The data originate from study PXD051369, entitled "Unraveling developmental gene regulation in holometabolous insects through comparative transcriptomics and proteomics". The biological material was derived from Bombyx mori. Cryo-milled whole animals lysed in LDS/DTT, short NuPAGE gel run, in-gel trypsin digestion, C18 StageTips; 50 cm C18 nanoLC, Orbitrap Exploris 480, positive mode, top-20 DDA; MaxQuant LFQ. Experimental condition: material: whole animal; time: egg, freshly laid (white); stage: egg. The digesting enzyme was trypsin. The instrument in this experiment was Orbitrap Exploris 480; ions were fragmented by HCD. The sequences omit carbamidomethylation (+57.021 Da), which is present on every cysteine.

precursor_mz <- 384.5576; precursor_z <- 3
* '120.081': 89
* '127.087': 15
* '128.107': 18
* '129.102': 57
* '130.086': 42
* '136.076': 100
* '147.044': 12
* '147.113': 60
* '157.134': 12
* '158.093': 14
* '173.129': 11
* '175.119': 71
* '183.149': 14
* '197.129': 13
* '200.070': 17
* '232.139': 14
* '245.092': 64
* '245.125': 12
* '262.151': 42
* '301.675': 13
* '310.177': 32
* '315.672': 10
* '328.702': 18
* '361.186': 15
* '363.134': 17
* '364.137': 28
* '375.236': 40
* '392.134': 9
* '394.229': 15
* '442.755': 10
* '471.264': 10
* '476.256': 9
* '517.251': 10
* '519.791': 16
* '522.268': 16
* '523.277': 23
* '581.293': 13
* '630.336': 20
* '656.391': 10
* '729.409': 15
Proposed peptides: {"LPGPHQLVYK": "99%"}
Calculated monoisotopic mass: 1150.6499 Da
Mass error: +0.9 ppm
Explained intensity: 39%
Protein: Ubiquitin carboxyl-terminal hydrolase (A0A8R2AHL9)
Species: Bombyx mori
Measured neutral mass: 1150.651 Da
Order not fixed by the main ion series: H5-Q6, L7-V8
Fragment ions:
mz,ion
147.11,y1
310.18,y2
394.23,y6++
442.76,y7++
471.26,y8++
519.79,y9++
630.34,b6
315.67,b6++
129.10,y1-H2O
130.09,y1-NH3
183.15,a2
517.25,int(PGPHQ)
136.08,immonium Y